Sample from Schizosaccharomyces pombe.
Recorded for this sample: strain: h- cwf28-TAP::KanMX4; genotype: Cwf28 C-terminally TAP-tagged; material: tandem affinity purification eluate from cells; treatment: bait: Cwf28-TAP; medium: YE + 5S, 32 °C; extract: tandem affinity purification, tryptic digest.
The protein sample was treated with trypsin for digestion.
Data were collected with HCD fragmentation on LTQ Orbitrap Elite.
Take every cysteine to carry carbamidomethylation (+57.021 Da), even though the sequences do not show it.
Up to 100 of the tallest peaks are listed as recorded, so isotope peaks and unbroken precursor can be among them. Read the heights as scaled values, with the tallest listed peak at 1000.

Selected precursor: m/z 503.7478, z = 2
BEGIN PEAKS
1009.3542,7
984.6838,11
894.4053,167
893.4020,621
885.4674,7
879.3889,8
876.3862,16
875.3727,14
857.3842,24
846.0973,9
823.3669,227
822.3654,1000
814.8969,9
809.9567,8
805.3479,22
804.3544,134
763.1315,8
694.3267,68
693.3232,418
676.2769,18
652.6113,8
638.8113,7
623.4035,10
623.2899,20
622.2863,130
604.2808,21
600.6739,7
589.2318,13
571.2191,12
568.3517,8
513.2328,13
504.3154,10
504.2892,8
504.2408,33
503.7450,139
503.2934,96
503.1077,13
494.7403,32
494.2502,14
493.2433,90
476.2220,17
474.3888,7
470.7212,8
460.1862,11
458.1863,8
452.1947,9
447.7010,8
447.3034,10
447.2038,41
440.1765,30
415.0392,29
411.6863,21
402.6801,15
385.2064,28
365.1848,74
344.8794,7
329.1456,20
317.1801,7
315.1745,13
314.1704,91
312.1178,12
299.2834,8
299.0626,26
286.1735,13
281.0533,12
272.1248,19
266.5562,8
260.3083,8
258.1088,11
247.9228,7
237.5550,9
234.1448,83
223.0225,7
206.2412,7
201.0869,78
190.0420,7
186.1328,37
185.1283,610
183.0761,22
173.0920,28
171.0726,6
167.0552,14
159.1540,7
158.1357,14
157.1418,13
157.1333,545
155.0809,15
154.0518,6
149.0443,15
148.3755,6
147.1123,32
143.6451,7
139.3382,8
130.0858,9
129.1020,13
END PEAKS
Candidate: LAEAEQMSK (confidence 99%)
Modifications: none
Precursor error: +0.9 ppm
Bond coverage: 8 of 8
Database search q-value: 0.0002
Protein match: Pre-mRNA-splicing factor cdc5 (cdc5, P39964)
Location: 300-308
Precursor neutral mass: 1005.481 Da
Identified fragments: y(1)+ = 147.1123 | y(2)+ = 234.1448 | y(3)+ = 365.1848 | y(4)+ = 493.2433 | y(5)+ = 622.2863 | y(6)+ = 693.3232 | y(7)+ = 822.3654 | y(7)++ = 411.6863 | y(8)+ = 893.4020 | y(8)++ = 447.2038 | b(2)+ = 185.1283 | b(3)+ = 314.1704 | b(4)+ = 385.2064 | y(1)-H2O+ = 129.1020 | y(1)-NH3+ = 130.0858 | y(4)-NH3+ = 476.2220 | y(5)-H2O+ = 604.2808 | y(7)-H2O+ = 804.3544 | y(7)-H2O++ = 402.6801 | a(2)+ = 157.1333 | a(3)+ = 286.1735 | precursor-H2O++ = 494.7403 | precursor++ = 503.7450 | int. AE-CO = 173.0920 | int. AE-H2O = 183.0761 | int. AE = 201.0869 | int. EQ = 258.1088 | int. AEA = 272.1248 | int. AEQ = 329.1456 | int. EAEQ = 458.1863 | int. AEQM = 460.1862 | a(2)+ iso1 = 158.1357 | b(2)+ iso1 = 186.1328 | b(3)+ iso1 = 315.1745 | y(8)++ iso1 = 447.7010 | y(4)+ iso1 = 494.2502 | y(5)+ iso1 = 623.2899 | y(6)+ iso1 = 694.3267 | y(7)+ iso1 = 823.3669 | y(8)+ iso1 = 894.4053